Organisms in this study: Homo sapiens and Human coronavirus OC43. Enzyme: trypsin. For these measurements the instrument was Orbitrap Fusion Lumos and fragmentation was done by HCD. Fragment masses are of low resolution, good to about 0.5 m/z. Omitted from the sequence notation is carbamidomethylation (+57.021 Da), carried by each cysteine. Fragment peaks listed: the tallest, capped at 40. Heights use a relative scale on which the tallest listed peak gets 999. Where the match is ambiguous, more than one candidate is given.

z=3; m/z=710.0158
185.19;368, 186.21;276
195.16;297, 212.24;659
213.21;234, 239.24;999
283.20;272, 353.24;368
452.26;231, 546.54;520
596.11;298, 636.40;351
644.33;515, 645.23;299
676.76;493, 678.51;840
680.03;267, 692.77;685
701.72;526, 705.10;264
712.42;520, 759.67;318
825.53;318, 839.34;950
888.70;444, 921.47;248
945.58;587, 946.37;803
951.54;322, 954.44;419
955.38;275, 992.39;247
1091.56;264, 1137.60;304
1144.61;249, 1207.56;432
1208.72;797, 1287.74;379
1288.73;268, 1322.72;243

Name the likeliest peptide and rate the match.
THNVCASAPVHEIHESALR (prob. 99%)

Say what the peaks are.
239.24 b(2)
353.24 b(3)
452.26 b(4)
546.54 y(9)^2+
596.11 y(10)^2+
644.33 y(11)^2+
676.76 y(18)^3+
680.03 y(12)^2+
712.42 y(6)
825.53 y(7)
839.34 y(15)^2+
888.70 y(16)^2+
945.58 y(17)^2+
954.44 y(8)
955.38 y(8) M+1
1091.56 y(9)
1287.74 y(11)
1288.73 y(11) M+1

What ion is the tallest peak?
The peak at m/z 239.24 is b(2): the first 2 residues (TH), charge 1+.